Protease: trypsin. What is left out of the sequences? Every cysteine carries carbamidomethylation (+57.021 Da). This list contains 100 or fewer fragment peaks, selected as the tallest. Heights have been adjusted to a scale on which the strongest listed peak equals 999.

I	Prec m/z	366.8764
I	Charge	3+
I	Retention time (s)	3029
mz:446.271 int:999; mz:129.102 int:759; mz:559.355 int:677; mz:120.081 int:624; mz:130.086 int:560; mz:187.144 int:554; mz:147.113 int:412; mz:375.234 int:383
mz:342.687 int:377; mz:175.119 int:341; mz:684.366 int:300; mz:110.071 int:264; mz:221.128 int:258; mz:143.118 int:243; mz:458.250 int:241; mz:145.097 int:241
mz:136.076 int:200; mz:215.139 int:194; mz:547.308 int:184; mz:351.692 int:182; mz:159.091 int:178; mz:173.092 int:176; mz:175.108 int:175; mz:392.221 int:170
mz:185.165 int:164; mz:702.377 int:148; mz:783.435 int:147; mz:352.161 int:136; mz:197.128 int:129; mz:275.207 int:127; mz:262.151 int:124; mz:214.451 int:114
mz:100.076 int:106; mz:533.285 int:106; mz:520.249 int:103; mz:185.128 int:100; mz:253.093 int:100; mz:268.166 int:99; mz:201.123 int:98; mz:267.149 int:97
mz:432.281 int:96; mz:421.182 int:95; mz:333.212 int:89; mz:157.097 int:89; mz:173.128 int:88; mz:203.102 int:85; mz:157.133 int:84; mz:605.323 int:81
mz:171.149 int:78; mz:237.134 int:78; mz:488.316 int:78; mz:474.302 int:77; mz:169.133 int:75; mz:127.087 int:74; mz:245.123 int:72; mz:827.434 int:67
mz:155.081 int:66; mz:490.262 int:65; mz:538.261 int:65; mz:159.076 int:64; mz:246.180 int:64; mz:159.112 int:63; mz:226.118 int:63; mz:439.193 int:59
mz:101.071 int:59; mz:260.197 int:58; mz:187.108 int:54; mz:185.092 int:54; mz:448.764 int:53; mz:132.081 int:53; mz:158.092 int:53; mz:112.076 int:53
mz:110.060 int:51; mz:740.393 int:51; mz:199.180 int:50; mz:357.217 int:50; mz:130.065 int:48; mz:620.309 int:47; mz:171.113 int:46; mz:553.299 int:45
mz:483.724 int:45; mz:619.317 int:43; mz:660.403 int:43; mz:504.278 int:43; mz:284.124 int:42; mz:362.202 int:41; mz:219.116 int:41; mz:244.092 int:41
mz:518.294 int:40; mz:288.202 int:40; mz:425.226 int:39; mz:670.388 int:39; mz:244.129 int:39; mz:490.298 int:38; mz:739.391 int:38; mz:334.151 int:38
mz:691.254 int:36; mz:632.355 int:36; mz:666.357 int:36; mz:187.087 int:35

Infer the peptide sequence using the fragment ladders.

The precursor m/z of 366.8764 at charge 3+ translates to a neutral mass of 1097.607 Da.

y ions in order from the C-terminus, measured from water plus a proton (19.018):
y1 147.113: +128.095 = K
y2 246.180: +99.067 = V
y3 333.212: +87.032 = S
y4 432.281: +99.069 = V
y5 547.308: +115.027 = D
y6 684.366: +137.058 = H
y7 783.435: +99.069 = V
Remaining mass between the last y ion and MH+: 315.18 = an unresolved gap

These singly charged ions give only part of the sequence: <gap 315.18>VHDVSVK.

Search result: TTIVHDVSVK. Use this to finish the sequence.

TTI weighs 315.179, for the gap of 315.18.
Calculated mass 1097.608 Da; observed 1097.607 Da.

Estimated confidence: 99%
Marked peaks: 129.10 y1-H2O, 130.09 y1-NH3, 147.11 y1, 342.69 y6++, 684.37 y6, 110.07 Imm-H, 547.31 y5, 175.11 a2, 392.22 y7++, 783.44 y7, 352.16 int VHD, 432.28 y4, 333.21 y3, 203.10 b2, 246.18 y2, 439.19 int HDVS, 185.09 b2-H2O, 448.76 y8++, 666.36 y6-H2O